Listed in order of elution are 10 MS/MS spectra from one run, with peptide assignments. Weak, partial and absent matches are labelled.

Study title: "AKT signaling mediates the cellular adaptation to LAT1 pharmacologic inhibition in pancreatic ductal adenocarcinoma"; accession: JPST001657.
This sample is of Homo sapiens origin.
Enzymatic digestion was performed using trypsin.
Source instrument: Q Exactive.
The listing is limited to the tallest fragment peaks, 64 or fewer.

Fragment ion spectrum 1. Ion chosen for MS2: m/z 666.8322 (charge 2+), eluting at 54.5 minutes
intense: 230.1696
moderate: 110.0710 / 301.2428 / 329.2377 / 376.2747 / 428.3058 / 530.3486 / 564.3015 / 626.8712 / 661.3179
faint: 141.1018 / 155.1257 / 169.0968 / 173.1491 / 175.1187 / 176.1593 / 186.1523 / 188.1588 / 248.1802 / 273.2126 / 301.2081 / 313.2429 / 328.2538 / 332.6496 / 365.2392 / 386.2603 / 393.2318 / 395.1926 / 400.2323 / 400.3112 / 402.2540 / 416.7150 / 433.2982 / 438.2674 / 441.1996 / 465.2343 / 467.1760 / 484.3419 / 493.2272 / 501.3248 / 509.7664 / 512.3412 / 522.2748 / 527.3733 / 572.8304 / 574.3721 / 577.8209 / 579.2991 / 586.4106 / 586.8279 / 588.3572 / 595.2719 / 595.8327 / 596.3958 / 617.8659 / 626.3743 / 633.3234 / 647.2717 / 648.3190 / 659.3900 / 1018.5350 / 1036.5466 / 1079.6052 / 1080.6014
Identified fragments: no assignments
Peptide: no reliable match

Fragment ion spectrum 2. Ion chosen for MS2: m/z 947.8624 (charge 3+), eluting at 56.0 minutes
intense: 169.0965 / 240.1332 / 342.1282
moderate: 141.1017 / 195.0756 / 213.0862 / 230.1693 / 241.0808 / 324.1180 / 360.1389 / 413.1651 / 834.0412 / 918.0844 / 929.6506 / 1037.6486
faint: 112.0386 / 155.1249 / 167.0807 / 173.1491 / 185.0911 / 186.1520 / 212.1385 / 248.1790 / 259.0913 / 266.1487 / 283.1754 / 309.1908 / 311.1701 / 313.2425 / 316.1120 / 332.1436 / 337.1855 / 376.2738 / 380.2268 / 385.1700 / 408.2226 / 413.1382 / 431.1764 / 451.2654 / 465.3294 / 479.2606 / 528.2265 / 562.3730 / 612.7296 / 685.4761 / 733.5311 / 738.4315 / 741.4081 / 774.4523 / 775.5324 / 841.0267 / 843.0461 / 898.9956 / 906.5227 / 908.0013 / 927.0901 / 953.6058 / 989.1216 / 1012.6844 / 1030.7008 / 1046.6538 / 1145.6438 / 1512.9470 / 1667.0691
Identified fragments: 376.2738 is y1 | 733.5311 is y2 | 929.6506 is y4 | 465.3294 is y4++ | 259.0913 is b2 | 360.1389 is b3 | 431.1764 is b4 | 528.2265 is b5 | 1012.6844 is y5-H3PO4 | 685.4761 is y6-H3PO4++ | 1667.0691 is y9-H3PO4 | 834.0412 is y9-H3PO4++ | 918.0844 is y11-H3PO4++ | 953.6058 is y12-H3PO4++ | 989.1216 is y13-H3PO4++ | 1037.6486 is y14-H3PO4++ | 241.0808 is b2-H2O | 342.1282 is b3-H2O | 413.1651 is b4-H2O | 332.1436 is a3 | 141.1017 is internal AP-CO | 169.0965 is internal AP | 240.1332 is internal APA | 266.1487 is internal PAP | 311.1701 is internal APAA | 337.1855 is internal PAAP | 408.2226 is internal PAAPA | 479.2606 is internal PAAPAA | 230.1693 is whole tag
Peptide: (ac)-SETAPAAPAAPAPAEK(tmt)T(ph)PVK(tmt)K(tmt) - very high
Modifications: acetylation on the N-terminus, a TMT 6/10/11-plex tag on K16, phosphorylation on T17, a TMT 6/10/11-plex tag on K20 and a TMT 6/10/11-plex tag on K21
Theoretical neutral mass: 2840.5657 Da
Explained intensity: 73%
Backbone bonds with an ion: 7 of 20
Species: Homo sapiens

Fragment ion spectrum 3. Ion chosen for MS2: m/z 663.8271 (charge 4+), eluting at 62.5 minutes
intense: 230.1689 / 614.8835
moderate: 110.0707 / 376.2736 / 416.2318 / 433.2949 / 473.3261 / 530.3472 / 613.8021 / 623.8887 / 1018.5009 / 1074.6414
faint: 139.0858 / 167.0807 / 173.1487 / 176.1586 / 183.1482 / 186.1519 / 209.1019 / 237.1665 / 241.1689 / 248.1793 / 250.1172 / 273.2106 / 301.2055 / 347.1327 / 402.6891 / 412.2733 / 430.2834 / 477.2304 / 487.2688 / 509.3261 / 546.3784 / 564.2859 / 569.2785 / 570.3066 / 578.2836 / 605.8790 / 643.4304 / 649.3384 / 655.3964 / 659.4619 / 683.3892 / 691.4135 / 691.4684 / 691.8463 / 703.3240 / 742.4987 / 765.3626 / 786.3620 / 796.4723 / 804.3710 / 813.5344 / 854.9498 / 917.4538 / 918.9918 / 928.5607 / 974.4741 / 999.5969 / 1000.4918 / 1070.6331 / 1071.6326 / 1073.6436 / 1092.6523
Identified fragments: 376.2736 is y1 | 473.3261 is y2 | 237.1665 is y2++ | 530.3472 is y3 | 643.4304 is y4 | 477.2304 is b2 | 703.3240 is b4 | 804.3710 is b5 | 917.4538 is b6 | 1018.5009 is b7 | 578.2836 is b8++ | 613.8021 is b9++ | 691.8463 is b11++ | 765.3626 is b12++ | 786.3620 is b5-H2O | 1000.4918 is b7-H2O | 569.2785 is b8-H2O++ | 110.0707 is imm. H | 230.1689 is whole tag
Peptide: (tmt)-SC(cam)PETLTHAVGM(ox)SES(ph)PIGPK(tmt) - high or (tmt)-SC(cam)PETLTHAVGM(ox)S(ph)ESPIGPK(tmt) - very low
The fragments leave the site open.
Modifications: a TMT 6/10/11-plex tag on the N-terminus, carbamidomethylation on C2, oxidation on M12, phosphorylation on S15 and a TMT 6/10/11-plex tag on K20
Theoretical neutral mass: 2651.2742 Da
Explained intensity: 44%
Backbone bonds with an ion: 13 of 19
Species: Homo sapiens

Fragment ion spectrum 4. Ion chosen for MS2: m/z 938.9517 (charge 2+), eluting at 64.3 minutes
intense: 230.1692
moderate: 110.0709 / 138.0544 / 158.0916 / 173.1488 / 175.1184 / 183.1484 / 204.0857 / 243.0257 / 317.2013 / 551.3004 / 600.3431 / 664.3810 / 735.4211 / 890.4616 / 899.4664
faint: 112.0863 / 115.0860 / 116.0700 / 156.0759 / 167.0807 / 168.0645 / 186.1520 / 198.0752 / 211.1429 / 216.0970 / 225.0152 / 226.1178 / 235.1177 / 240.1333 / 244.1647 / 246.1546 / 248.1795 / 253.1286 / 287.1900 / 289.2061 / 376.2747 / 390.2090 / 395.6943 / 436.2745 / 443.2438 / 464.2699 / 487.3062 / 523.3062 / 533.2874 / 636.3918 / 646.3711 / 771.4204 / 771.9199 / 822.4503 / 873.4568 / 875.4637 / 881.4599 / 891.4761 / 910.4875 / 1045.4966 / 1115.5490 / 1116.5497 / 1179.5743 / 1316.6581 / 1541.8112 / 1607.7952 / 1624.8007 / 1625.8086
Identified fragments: 175.1184 is y1 | 390.2090 is y3 | 600.3431 is y5 | 317.2013 is b1 | 464.2699 is b2 | 551.3004 is b3 | 664.3810 is b4 | 735.4211 is b5 | 822.4503 is b6 | 158.0916 is y1-NH3 | 1115.5490 is y11-H3PO4 | 533.2874 is b3-H2O | 646.3711 is b4-H2O | 891.4761 is b7-H2O | 1179.5743 is b10-H3PO4 | 289.2061 is a1 | 436.2745 is a2 | 523.3062 is a3 | 636.3918 is a4 | 112.0863 is imm. R-NH3 | 230.1692 is whole tag
Peptide: (tmt)-SFSLASSSNS(ph)PISQR - low or (tmt)-SFSLASS(ph)SNSPISQR - very low or (tmt)-SFSLASSS(ph)NSPISQR - very low
The fragments leave the site open.
Species: Homo sapiens

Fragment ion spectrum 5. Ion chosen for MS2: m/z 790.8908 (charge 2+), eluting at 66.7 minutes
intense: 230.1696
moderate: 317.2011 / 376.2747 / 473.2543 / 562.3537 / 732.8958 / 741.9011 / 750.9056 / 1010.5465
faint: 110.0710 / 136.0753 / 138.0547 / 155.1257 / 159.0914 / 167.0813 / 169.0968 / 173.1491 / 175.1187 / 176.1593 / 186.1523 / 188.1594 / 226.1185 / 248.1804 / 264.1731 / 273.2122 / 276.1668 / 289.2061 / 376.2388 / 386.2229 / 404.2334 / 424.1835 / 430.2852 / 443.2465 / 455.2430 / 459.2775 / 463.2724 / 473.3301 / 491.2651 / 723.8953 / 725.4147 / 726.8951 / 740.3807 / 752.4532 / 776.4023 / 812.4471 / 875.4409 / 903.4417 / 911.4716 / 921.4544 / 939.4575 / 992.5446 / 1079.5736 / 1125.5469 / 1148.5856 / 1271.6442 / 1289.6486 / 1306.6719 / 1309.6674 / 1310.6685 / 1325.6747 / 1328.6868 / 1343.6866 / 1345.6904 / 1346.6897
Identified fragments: 376.2747 is y1 | 562.3537 is y2 | 725.4147 is y3 | 812.4471 is y4 | 1010.5465 is y6 | 317.2011 is b1 | 404.2334 is b2 | 992.5446 is y6-H2O | 1079.5736 is y7-H3PO4 | 386.2229 is b2-H2O | 473.2543 is b3-H3PO4 | 921.4544 is b7-H3PO4 | 289.2061 is a1 | 376.2388 is a2 | 741.9011 is precursor-H3PO4++ | 136.0753 is imm. Y | 159.0914 is imm. W | 230.1696 is whole tag
Peptide: (tmt)-SSS(ph)PTSYWK(tmt) - high
Modifications: a TMT 6/10/11-plex tag on the N-terminus, phosphorylation on S3 and a TMT 6/10/11-plex tag on K9
Theoretical neutral mass: 1579.7689 Da
Explained intensity: 56%
Backbone bonds with an ion: 7 of 8
Species: Homo sapiens

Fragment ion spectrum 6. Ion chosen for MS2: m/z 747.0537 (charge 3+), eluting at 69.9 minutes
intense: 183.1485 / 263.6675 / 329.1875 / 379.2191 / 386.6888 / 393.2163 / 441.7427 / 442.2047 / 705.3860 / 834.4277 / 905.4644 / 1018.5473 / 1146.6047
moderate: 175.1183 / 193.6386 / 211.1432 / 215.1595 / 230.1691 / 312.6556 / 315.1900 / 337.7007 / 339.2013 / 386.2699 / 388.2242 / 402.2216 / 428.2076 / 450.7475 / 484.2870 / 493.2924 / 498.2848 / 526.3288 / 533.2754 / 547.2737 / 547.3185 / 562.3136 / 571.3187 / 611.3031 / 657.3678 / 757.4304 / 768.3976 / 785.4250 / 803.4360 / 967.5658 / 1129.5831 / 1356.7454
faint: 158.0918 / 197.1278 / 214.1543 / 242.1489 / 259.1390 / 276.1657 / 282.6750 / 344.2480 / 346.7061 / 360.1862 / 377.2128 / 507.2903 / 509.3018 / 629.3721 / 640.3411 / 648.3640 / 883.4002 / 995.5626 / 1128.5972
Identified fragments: 175.1183 is y1 | 276.1657 is y2 | 377.2128 is y3 | 547.3185 is y5 | 648.3640 is y6 | 705.3860 is y7 | 834.4277 is y8 | 905.4644 is y9 | 1018.5473 is y10 | 1146.6047 is y11 | 1356.7454 is y13 | 386.2699 is b1 | 193.6386 is b1++ | 312.6556 is b3++ | 883.4002 is b5 | 442.2047 is b5++ | 547.2737 is b7++ | 611.3031 is b8++ | 158.0918 is y1-NH3 | 259.1390 is y2-NH3 | 360.1862 is y3-NH3 | 1128.5972 is y11-H2O | 1129.5831 is y11-NH3 | 526.3288 is b3-H3PO4 | 263.6675 is b3-H3PO4++ | 657.3678 is b4-H3PO4 | 329.1875 is b4-H3PO4++ | 785.4250 is b5-H3PO4 | 393.2163 is b5-H3PO4++ | 441.7427 is b6-H3PO4++ | 995.5626 is b7-H3PO4 | 498.2848 is b7-H3PO4++ | 562.3136 is b8-H3PO4++ | 183.1485 is internal PI-CO | 211.1432 is internal PI | 214.1543 is internal IQ-CO | 242.1489 is internal IQ | 339.2013 is internal QPI | 230.1691 is whole tag
Peptide: (tmt)-RAS(ph)MQPIQIAEGTGITTR - very high
Modifications: a TMT 6/10/11-plex tag on the N-terminus and phosphorylation on S3
Theoretical neutral mass: 2238.1395 Da
Explained intensity: 68%
Backbone bonds with an ion: 13 of 17
Species: Homo sapiens

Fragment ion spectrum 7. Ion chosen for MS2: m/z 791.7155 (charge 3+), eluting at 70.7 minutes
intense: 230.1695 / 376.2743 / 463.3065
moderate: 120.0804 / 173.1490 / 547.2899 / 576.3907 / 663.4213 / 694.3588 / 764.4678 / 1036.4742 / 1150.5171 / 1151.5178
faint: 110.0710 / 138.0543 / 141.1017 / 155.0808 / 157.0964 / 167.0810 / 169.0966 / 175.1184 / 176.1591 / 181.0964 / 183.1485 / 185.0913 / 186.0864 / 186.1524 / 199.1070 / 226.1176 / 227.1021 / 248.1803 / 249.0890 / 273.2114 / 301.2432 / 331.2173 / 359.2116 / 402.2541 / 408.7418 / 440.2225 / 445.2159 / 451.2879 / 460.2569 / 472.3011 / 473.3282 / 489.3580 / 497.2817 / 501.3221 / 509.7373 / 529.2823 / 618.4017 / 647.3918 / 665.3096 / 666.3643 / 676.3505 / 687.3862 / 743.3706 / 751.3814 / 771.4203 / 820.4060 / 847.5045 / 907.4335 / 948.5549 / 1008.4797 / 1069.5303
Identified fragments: 376.2743 is y1 | 463.3065 is y2 | 576.3907 is y3 | 663.4213 is y4 | 764.4678 is y5 | 359.2116 is b1 | 460.2569 is b2 | 547.2899 is b3 | 694.3588 is b4 | 751.3814 is b5 | 847.5045 is y6-CH4SO | 948.5549 is y7-CH4SO | 529.2823 is b3-H2O | 676.3505 is b4-H2O | 820.4060 is b6-H3PO4 | 907.4335 is b7-H3PO4 | 1036.4742 is b8-H3PO4 | 1150.5171 is b9-H3PO4 | 331.2173 is a1 | 666.3643 is a4 | 249.0890 is internal TM(ox) | 120.0804 is imm. F | 230.1695 is whole tag | 1151.5178 is b9-H3PO4 iso1
Peptide: (tmt)-ETSFGS(ph)SENITM(ox)TSLSK(tmt) - low or (tmt)-ETSFGSS(ph)ENITM(ox)TSLSK(tmt) - very low or (tmt)-ETSFGSSENIT(ph)M(ox)TSLSK(tmt) - very low
The fragments leave the site open.
Species: Homo sapiens

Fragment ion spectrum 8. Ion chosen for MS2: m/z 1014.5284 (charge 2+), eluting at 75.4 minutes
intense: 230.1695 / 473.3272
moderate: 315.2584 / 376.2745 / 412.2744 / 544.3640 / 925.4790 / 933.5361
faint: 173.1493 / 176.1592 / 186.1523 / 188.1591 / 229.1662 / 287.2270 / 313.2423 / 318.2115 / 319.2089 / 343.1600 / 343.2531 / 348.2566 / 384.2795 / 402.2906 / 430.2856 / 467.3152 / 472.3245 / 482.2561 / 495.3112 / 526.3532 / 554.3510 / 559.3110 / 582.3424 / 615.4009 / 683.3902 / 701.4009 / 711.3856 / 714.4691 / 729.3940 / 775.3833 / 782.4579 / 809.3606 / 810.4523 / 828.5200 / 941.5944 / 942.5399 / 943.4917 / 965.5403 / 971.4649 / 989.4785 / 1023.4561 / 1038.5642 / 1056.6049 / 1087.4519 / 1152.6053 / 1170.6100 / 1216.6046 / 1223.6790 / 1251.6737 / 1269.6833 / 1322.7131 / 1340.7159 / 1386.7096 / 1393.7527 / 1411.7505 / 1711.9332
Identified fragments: 376.2745 is y1 | 473.3272 is y2 | 544.3640 is y3 | 615.4009 is y4 | 714.4691 is y5 | 941.5944 is y7 | 343.2531 is b1 | 430.2856 is b2 | 1087.4519 is b7 | 526.3532 is y3-H2O | 412.2744 is b2-H2O | 559.3110 is b3-H2O | 775.3833 is b5-H3PO4 | 809.3606 is b5-CH4SO | 989.4785 is b7-H3PO4 | 1023.4561 is b7-CH4SO | 1216.6046 is b9-H3PO4 | 1386.7096 is b11-H3PO4 | 315.2584 is a1 | 402.2906 is a2 | 965.5403 is precursor-H3PO4++ | 343.1600 is internal DLN | 230.1695 is whole tag
Peptide: (tmt)-ISM(ox)S(ph)EVDLNVAAPK(tmt) - moderate or (tmt)-IS(ph)M(ox)SEVDLNVAAPK(tmt) - very low
The fragments leave the site open.
Species: Homo sapiens

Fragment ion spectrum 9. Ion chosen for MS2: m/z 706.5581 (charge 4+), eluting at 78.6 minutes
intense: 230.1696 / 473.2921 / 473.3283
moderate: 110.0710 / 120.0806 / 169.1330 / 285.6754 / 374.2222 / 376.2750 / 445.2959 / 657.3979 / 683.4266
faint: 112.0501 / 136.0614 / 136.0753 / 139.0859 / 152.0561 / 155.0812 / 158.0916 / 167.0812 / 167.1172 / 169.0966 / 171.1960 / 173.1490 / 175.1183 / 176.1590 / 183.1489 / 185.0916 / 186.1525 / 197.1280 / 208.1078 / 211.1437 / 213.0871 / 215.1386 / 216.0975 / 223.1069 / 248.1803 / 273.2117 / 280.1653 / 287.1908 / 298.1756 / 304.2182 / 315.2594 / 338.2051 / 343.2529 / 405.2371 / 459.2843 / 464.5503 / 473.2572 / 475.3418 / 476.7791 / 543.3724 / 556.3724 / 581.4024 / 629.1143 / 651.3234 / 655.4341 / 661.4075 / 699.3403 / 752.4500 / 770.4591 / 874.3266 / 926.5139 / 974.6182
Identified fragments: no assignments
Peptide: no confident match

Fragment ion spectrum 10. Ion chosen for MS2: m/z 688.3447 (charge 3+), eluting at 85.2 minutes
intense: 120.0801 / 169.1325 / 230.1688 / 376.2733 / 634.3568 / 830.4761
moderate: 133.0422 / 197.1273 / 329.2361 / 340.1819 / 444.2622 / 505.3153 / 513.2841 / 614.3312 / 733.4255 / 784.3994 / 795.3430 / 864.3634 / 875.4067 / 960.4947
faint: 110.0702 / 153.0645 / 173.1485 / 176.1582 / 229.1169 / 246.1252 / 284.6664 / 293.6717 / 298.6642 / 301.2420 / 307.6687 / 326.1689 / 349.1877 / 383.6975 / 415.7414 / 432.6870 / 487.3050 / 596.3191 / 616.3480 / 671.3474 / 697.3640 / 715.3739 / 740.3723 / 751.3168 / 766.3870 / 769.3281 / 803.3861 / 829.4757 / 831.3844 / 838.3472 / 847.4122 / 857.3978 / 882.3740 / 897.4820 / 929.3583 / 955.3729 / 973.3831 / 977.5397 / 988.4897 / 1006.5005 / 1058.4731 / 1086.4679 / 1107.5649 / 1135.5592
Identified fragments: 376.2733 is y1 | 505.3153 is y2 | 634.3568 is y3 | 733.4255 is y4 | 830.4761 is y5 | 415.7414 is y5++ | 977.5397 is y6 | 329.2361 is b1 | 444.2622 is b2 | 973.3831 is b6 | 1086.4679 is b7 | 487.3050 is y2-H2O | 616.3480 is y3-H2O | 513.2841 is b3-H3PO4 | 614.3312 is b4-H3PO4 | 715.3739 is b5-H3PO4 | 795.3430 is b5-H2O | 875.4067 is b6-H3PO4 | 955.3729 is b6-H2O | 988.4897 is b7-H3PO4 | 1135.5592 is b8-H3PO4 | 301.2420 is a1 | 1058.4731 is a7 | 169.1325 is internal PV-CO | 197.1273 is internal PV | 229.1169 is internal VE | 326.1689 is internal PVE | 120.0801 is imm. F | 133.0422 is imm. C(cam) | 230.1688 is whole tag
Peptide: (tmt)-VDS(ph)TTC(cam)LFPVEEK(tmt) - high
Modifications: a TMT 6/10/11-plex tag on the N-terminus, phosphorylation on S3, carbamidomethylation on C6 and a TMT 6/10/11-plex tag on K13
Theoretical neutral mass: 2062.0100 Da
Explained intensity: 74%
Backbone bonds with an ion: 9 of 12
Species: Homo sapiens